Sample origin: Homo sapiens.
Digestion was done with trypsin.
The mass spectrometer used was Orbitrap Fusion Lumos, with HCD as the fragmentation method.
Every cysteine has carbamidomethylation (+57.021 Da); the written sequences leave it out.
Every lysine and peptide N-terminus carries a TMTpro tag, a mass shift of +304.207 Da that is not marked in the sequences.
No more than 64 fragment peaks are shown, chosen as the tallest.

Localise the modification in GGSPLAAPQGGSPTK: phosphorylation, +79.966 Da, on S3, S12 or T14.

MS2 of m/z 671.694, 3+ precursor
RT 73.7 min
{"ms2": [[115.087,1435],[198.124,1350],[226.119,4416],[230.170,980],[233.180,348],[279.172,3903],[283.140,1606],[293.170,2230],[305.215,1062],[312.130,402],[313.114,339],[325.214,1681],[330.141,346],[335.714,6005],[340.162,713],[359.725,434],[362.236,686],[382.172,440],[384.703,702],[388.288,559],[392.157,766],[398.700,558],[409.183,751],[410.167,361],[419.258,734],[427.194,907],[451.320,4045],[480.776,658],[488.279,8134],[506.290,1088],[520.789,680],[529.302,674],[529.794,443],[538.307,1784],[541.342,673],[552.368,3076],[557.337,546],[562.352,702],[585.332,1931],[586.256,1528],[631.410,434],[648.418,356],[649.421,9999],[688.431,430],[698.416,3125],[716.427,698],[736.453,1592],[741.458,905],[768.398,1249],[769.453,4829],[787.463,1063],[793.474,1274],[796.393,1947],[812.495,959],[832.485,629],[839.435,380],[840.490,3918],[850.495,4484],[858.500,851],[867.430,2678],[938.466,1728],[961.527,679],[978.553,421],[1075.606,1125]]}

The fragment evidence, b5 at 796.393, y6 at 850.495 and b6 at 867.430, agrees with S3 but not with S12. y2 at 552.368, y3 at 649.421 and y6 at 850.495 will fit S3 but will not fit T14. The modification lies on S3, hence GGS[Phospho]PLAAPQGGSPTK.

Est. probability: 0.99
Peaks accounted for:
198.124 internal-PQ-CO
226.119 internal-PQ
283.140 internal-PQG
305.215 whole tag
325.214 y3^2+
330.141 internal-QGGS
340.162 internal-PQGG
359.725 y4-H2O^2+
362.236 b1
419.258 b2
427.194 internal-PQGGS
451.320 y1
480.776 y7-H2O^2+
488.279 b3-H3PO4
529.302 y8-H2O^2+
529.794 y8-NH3^2+
538.307 y8^2+
552.368 y2
585.332 b4-H3PO4
586.256 b3
631.410 y3-H2O
649.421 y3
698.416 b5-H3PO4
736.453 y4
768.398 a5
769.453 b6-H3PO4
793.474 y5
796.393 b5
832.485 y6-H2O
839.435 a6
840.490 b7-H3PO4
850.495 y6
867.430 b6
938.466 b7
961.527 y7-NH3
978.553 y7
1075.606 y8